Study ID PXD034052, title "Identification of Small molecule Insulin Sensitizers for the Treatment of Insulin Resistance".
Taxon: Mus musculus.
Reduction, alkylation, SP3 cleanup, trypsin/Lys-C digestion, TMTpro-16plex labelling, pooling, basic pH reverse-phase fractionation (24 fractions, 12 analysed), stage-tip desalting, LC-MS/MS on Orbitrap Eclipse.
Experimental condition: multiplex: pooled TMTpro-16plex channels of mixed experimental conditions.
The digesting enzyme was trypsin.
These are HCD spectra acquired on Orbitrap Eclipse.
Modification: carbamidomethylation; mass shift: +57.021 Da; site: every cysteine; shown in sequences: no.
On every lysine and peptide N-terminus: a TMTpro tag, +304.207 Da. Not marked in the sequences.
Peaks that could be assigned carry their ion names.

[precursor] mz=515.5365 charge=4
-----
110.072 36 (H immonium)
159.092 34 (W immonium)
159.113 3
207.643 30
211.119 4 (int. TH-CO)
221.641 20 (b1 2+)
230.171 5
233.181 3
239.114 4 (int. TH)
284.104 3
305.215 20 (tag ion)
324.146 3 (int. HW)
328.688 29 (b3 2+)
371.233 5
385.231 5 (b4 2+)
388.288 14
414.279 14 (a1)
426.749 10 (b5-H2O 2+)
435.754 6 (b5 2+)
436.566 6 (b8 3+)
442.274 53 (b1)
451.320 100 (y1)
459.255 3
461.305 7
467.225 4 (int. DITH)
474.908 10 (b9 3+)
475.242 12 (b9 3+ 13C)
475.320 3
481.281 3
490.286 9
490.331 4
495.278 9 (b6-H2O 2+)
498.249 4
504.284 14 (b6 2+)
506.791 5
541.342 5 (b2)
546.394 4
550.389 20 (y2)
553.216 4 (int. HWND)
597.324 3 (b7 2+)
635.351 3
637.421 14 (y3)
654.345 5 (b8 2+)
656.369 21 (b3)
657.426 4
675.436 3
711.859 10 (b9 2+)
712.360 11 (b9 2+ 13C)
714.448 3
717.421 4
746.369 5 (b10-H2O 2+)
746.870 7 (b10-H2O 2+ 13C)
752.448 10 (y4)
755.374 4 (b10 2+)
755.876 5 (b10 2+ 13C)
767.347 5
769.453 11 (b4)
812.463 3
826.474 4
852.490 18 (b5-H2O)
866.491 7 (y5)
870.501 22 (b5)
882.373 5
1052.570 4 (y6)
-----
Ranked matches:
- HVDITHWNDSVK - 0.99
Modifications: only the fixed ones
Molecular formula: C80[13C]14H145N21[15N]4O26
Theoretical neutral mass: 2058.1144 Da
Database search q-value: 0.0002
Source protein: Dihydropyrimidinase-related protein 3 (Dpysl3, Q62188)
Position in protein: 138-149
Species: Mus musculus
Precursor neutral mass: 2058.117 Da
Order not fixed by the main ion series: none